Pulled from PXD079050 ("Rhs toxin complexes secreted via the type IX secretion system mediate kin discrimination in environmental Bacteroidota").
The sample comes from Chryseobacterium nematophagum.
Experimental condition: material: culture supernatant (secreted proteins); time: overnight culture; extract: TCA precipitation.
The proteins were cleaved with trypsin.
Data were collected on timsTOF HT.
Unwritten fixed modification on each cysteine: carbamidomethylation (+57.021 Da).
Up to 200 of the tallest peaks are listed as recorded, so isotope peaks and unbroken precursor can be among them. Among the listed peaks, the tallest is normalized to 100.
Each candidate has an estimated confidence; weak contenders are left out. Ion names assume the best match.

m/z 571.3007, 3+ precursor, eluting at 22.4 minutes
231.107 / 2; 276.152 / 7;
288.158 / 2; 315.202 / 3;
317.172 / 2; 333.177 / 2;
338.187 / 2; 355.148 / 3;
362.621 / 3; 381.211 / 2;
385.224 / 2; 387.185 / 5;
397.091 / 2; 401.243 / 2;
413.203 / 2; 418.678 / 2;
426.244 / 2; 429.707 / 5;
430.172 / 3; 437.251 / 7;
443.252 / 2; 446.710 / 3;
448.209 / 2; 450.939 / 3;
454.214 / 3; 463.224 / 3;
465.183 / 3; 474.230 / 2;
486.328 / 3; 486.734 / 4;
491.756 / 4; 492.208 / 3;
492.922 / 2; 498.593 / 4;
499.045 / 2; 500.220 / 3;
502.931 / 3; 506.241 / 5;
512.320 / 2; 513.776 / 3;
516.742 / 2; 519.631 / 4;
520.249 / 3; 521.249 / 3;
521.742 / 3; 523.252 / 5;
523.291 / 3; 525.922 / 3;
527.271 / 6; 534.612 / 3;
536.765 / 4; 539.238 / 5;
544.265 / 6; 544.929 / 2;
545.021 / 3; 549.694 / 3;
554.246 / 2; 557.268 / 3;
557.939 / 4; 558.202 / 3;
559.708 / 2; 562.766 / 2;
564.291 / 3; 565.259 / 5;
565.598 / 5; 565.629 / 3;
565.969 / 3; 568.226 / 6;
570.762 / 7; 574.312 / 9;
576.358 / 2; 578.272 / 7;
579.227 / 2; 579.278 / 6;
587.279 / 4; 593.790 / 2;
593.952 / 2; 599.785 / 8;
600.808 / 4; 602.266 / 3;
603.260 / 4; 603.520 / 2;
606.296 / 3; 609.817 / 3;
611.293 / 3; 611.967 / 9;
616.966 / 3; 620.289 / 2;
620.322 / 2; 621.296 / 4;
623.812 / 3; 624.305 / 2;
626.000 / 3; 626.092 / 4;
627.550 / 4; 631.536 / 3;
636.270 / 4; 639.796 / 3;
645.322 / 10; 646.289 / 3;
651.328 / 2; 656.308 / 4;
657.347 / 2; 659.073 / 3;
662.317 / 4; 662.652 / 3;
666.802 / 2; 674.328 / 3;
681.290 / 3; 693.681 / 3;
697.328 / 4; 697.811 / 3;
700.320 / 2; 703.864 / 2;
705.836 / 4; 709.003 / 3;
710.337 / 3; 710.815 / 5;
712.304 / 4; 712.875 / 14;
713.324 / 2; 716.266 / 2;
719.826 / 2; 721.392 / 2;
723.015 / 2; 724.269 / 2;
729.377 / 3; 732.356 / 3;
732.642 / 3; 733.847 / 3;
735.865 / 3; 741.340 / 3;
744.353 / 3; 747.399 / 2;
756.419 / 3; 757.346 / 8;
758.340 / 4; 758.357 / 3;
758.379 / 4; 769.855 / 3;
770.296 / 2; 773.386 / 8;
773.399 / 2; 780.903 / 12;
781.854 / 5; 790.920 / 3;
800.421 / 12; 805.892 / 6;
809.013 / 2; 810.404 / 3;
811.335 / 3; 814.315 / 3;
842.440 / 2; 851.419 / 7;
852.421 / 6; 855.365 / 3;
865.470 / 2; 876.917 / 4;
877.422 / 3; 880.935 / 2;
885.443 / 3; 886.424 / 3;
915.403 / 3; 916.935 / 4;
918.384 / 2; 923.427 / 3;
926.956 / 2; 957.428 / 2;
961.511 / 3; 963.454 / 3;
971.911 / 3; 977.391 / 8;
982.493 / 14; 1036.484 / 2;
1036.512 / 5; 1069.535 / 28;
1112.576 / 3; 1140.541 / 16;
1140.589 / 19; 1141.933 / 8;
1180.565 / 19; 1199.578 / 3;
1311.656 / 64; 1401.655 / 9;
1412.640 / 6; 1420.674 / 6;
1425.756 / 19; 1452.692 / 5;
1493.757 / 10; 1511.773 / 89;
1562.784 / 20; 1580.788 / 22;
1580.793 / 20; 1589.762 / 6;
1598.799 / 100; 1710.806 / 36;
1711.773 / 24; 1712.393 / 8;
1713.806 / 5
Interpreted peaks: 276.152 = y2, 506.241 = y4, 620.289 = y5, 757.346 = y6, 885.443 = y7, 982.493 = y8, 491.756 = y8^2, 1069.535 = y9, 599.785 = y10^2, 1311.656 = y11, 712.875 = y12^2, 1511.773 = y13, 1598.799 = y14, 288.158 = b3, 401.243 = b4, 387.185 = y3-H2O, 602.266 = y5-H2O, 603.260 = y5-NH3, 1180.565 = y10-H2O, 703.864 = y12-H2O^2, 1493.757 = y13-H2O, 1580.793 = y14-H2O, 565.629 = parent-NH3^3, 443.252 = internal SILE, 758.357 = y6 iso1
Likeliest peptide: LSSILESPKHNTEEK - almost certain, 99%
Modified residues: none
Elemental formula: C73H122N20O27
Calculated mass: 1710.8788 Da
Precursor mass error: +0.8 ppm
Share of listed intensity explained: 36%
Residues whose order the peaks leave open: T12-E13, E14-K15